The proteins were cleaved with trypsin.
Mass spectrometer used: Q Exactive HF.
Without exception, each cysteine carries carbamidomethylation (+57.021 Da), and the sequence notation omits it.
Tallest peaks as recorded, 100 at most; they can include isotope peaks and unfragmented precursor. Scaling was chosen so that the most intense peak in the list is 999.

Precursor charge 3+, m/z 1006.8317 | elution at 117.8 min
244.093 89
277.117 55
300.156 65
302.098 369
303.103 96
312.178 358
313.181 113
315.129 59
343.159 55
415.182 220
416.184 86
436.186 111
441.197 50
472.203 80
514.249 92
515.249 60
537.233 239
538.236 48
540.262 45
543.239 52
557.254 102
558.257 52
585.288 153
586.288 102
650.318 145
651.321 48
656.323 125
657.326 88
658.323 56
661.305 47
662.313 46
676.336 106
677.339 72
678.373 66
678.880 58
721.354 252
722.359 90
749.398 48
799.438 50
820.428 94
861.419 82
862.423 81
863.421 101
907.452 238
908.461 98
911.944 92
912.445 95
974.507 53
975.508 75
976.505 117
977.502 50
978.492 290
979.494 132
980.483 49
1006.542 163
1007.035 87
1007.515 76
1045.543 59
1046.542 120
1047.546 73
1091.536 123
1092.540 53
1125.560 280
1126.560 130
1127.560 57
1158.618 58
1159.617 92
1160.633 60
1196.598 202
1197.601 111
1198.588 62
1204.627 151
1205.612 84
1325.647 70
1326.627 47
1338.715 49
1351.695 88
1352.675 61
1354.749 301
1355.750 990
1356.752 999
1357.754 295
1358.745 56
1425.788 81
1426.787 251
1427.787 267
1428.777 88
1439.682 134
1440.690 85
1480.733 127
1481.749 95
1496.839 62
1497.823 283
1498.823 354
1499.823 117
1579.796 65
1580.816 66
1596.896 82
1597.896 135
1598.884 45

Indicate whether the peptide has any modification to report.
None to report.

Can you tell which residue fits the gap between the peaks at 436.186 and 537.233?
Gap 101.047: threonine (T), residue mass 101.048.

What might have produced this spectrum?
KTGFSVQDIDLFEVNEAFASVALTCEK
Confidence: 99%

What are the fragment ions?
315.129 [internal NEA], 343.159 [internal VQD], 436.186 [y3], 472.203 [internal QDID], 537.233 [y4], 538.236 [y4 M+1], 650.318 [y5], 651.321 [y5 M+1], 721.354 [y6], 722.359 [y6 M+1], 820.428 [y7], 863.421 [b8], 907.452 [y8], 908.461 [y8 M+1], 911.944 [b16^2], 912.445 [b16^2 M+1], 976.505 [b9], 977.502 [b9 M+1], 978.492 [y9], 979.494 [y9 M+1], 1091.536 [b10], 1092.540 [b10 M+1], 1125.560 [y10], 1126.560 [y10 M+1], 1127.560 [y10 M+2], 1196.598 [y11], 1197.601 [y11 M+1], 1204.627 [b11], 1325.647 [y12], 1351.695 [b12], 1439.682 [y13], 1440.690 [y13 M+1], 1480.733 [b13], 1579.796 [b14]
Apparently also in the isolation window: DGEIVAAPVLALSLSFDHR, 2+, precursor 1005.54. Ions: 302.098 [b3], 312.178 [y2], 415.182 [b4], 514.249 [b5], 585.288 [b6], 656.323 [b7], 661.305 [y5], 861.419 [y7], 974.507 [y8], 1045.543 [y9], 1158.618 [y10], 1354.749 [y12], 1425.788 [y13]